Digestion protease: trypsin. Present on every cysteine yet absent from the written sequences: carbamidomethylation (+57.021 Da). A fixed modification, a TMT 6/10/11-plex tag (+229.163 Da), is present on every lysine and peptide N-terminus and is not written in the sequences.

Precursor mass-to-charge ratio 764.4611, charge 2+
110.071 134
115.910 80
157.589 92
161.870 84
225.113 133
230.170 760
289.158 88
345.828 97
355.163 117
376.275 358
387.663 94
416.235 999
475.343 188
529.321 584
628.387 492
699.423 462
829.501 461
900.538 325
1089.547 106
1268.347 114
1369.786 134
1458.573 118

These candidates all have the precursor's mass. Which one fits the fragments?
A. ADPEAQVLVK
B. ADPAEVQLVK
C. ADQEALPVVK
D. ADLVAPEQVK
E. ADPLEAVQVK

Best fit: D
How many b and y ions match? 3 for A, 3 for B, 3 for C, 8 for D and 3 for E.

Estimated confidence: 99%
Fragment ions:
  230.170 whole tag
  355.163 internal PEQ
  376.275 y1
  416.235 b2
  475.343 y2
  529.321 b3
  628.387 b4
  699.423 b5
  829.501 y5
  900.538 y6